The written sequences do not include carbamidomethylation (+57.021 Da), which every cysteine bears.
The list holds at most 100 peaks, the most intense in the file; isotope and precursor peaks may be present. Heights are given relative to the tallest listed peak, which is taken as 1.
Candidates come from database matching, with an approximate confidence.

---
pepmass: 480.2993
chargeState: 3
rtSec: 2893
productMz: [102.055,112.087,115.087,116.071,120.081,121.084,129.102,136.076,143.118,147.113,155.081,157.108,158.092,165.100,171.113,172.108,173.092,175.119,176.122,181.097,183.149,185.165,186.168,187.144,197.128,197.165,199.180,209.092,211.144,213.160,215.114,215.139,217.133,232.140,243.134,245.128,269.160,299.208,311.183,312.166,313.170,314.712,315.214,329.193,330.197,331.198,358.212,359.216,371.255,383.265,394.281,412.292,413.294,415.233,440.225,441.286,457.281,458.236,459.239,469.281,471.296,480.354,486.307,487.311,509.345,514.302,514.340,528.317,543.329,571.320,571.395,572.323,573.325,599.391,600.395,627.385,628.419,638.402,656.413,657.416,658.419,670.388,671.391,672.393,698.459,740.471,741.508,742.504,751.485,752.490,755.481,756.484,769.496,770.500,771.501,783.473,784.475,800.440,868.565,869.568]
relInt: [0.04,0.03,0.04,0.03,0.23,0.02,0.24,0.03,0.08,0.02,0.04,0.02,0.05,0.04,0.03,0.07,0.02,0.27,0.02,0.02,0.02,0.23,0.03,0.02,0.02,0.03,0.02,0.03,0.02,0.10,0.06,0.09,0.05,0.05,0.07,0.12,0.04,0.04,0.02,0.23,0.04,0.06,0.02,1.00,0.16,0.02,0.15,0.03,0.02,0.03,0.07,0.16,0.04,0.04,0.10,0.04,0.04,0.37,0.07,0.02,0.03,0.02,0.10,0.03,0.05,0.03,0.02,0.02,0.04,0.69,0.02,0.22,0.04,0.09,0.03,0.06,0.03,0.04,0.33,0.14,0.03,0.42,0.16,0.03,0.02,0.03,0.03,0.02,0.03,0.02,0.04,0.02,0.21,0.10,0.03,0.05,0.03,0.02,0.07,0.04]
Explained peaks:
175.119  y1+ +R
232.140  y2+ +G
329.193  y3+ +P
165.100  y3++
458.236  y4+ +E
571.320  y5+ +I
670.388  y6+ +V
783.473  y7+ +I
514.302  y9++ +PF
171.113  b2+ +GI
299.208  b3+ +K
412.292  b4+ +L
509.345  b5+ +P
656.413  b6+ +F
769.496  b7+ +I
868.565  b8+ +V
157.108  y1-H2O+
158.092  y1-NH3+
215.114  y2-NH3+
311.183  y3-H2O+
312.166  y3-NH3+
440.225  y4-H2O+
394.281  b4-H2O+
638.402  b6-H2O+
751.485  b7-H2O+
143.118  a2+
628.419  a6+
155.081  int. PG
183.149  int. LP-CO
185.165  int. IV-CO
211.144  int. LP
213.160  int. IV
215.139  int. IE-CO
217.133  int. PF-CO
243.134  int. IE
245.128  int. PF
358.212  int. LPF
457.281  int. PFIV
471.296  int. LPFI
486.307  int. KLPF
102.055  imm(E)
112.087  imm(R-NH3)
120.081  imm(F)
121.084  imm(F) M+1
176.122  y1+ M+1
186.168  int. IV-CO M+1
313.170  y3-NH3+ M+1
330.197  y3+ M+1
331.198  y3+ M+2
359.216  int. LPF M+1
413.294  b4+ M+1
459.239  y4+ M+1
487.311  int. KLPF M+1
572.323  y5+ M+1
573.325  y5+ M+2
657.416  b6+ M+1
658.419  b6+ M+2
671.391  y6+ M+1
672.393  y6+ M+2
752.490  b7-H2O+ M+1
770.500  b7+ M+1
771.501  b7+ M+2
784.475  y7+ M+1
869.568  b8+ M+1
Matches: {"GIKLPFIVIEPGR": "high, 99%"}
Elemental formula: C69H115N17O16; Precursor mass error: +3.7 ppm; Share of listed intensity explained: 84%; Backbone bonds with an ion: 11 of 12; Taxon: Acetivibrio thermocellus; Order taken from the database: G1-I2

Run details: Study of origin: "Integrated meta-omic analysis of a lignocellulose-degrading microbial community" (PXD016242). Sample conditions: organism: SEM1b microbial consortium (Ruminiclostridium thermocellum, Coprothermobacter proteolyticus, Methanothermobacter thermautotrophicus and others); material: cells from culture; medium: spruce cellulose medium; time: 23 h. Cleaved with trypsin. How were the spectra acquired? On Q Exactive, using HCD.